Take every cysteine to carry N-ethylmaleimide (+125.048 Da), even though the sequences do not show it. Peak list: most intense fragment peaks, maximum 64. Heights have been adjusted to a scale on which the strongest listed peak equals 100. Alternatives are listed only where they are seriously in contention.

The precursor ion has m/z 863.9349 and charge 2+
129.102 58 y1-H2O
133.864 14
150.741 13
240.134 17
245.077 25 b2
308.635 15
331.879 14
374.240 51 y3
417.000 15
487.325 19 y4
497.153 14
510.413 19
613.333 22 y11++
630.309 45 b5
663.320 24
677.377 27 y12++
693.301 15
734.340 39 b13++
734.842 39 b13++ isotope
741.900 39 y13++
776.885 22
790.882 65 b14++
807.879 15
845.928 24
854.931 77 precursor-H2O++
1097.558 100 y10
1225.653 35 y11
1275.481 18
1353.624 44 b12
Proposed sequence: (+42.01)-SDEKKGGETEHINLK, 99%
Elemental formula: C72H119N21O28
Calculated mass: 1725.8533 Da
Explained intensity: 74%
Cleavages seen: 8 of 14
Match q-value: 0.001
From protein: Small ubiquitin-related modifier (Sumo, O97102)
Residues: 2-16
Taxon: Drosophila melanogaster
Neutral mass: 1725.855 Da
Stretches of unproven order: S1-D2, G6-H11

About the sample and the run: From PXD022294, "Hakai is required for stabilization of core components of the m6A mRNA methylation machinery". This one is from Drosophila melanogaster. The sample: strain: S2R+; material: cells; genotype: control knockdown (lacZ dsRNA). Digest: trypsin. Precursors were fragmented using HCD; instrument: Q Exactive Plus.